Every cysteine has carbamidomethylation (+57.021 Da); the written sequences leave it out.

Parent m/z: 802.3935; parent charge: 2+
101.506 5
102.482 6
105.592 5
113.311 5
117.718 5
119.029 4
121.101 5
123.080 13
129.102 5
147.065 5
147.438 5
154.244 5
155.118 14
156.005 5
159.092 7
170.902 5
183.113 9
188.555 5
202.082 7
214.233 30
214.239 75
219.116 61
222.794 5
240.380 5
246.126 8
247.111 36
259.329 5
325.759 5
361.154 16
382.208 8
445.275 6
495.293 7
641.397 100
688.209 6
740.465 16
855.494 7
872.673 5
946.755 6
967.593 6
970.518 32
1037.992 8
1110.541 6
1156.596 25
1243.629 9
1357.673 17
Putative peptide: M(+15.99)VNSWDDVPVNALK
Match probability: 0.99
Alternatives: nothing close
Chemical formula: C70H110N18O23S
Mass error: +0.8 ppm
Explained intensity: 58%
Backbone bonds with an ion: 8 of 13
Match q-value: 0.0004
From protein: Ssl2717 protein (ssl2717, P74146)
Location: 54-67
Species: Synechocystis sp.
Observed mass: 1602.772 Da
Residues whose order the peaks leave open: M1-V2, P9-V10, N11-K14
Assigned peaks: 641.397 [y6] | 219.116 [a2] | 247.111 [b2] | 970.518 [y9] | 1156.596 [y10] | 1357.673 [y12] | 740.465 [y7] | 361.154 [b3] | 1243.629 [y11] | 183.113 [b2-CH4SO] | 382.208 [internal PVNA] | 202.082 [internal NS] | 495.293 [internal PVNAL] | 855.494 [y8] | 159.092 [imm W] | 445.275 [y4] | 129.102 [y1-H2O]

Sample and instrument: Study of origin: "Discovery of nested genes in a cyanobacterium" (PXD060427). Sample origin: Synechocystis sp. PCC 6803. Recorded for this sample: strain: PCC 6803; material: cells; genotype: wild type with plasmid pVZ322S expressing Chr1_116115-3xFLAG; treatment: bait: Chr1_116115-3xFLAG; time: 24 h after rhamnose induction; medium: CD medium (high-density cultivation); extract: anti-FLAG co-immunoprecipitation eluate. Proteolysis was carried out with trypsin. MS used: Q Exactive HF. Fragment m/z values are singly charged equivalents where a charge could be assigned, and as recorded otherwise.